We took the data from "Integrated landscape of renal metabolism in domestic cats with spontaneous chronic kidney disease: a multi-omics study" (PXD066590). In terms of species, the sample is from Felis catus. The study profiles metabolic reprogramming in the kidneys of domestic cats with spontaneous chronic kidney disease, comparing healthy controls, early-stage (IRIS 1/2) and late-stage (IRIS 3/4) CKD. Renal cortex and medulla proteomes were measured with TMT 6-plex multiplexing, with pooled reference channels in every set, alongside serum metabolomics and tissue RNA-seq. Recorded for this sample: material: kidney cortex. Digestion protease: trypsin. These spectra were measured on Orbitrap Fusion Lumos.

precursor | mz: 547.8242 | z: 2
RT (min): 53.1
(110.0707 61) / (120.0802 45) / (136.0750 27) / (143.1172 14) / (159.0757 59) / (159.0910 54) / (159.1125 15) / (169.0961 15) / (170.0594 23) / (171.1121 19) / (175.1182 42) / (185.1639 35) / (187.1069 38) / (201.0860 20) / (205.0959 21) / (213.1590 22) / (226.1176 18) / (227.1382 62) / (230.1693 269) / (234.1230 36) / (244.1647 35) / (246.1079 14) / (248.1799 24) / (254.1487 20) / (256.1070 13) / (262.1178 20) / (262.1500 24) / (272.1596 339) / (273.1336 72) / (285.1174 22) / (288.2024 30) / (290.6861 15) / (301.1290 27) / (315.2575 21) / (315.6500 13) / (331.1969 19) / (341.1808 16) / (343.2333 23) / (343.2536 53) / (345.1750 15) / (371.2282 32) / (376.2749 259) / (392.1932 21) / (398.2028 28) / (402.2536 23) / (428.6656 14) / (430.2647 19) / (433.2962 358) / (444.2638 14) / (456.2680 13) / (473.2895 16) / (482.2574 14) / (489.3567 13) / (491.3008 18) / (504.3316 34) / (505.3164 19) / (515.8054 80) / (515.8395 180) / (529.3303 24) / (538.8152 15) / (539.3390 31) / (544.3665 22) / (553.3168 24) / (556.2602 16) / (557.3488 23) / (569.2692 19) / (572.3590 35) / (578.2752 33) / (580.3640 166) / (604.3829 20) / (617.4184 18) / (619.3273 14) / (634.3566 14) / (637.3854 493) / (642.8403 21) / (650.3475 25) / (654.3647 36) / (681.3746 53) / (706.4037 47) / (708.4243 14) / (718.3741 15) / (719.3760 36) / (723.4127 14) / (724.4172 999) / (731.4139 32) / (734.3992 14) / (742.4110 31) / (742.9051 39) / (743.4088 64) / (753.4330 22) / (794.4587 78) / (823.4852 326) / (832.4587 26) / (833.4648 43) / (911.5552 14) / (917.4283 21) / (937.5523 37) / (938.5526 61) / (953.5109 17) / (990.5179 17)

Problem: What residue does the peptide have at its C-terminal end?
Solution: K, that is, lysine.

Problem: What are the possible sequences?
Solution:
1) TGIVSGFGK(tmt) (secure)

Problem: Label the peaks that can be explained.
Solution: 120.0802: imm(F); 143.1172: internal GI-CO; 159.0757: b2; 159.1125: internal VS-CO; 169.0961: internal VS-H2O; 171.1121: internal GI; 185.1639: internal IV-CO; 187.1069: internal VS; 205.0959: internal GF; 213.1590: internal IV; 230.1693: intact tag; 244.1647: a3; 254.1487: b3-H2O; 262.1178: internal GFG; 272.1596: b3; 343.2333: a4; 371.2282: b4; 376.2749: y1; 433.2962: y2; 538.8152: precursor-H2O^2; 580.3640: y3; 637.3854: y4; 706.4037: y5-H2O; 719.3760: b8; 724.4172: y5; 823.4852: y6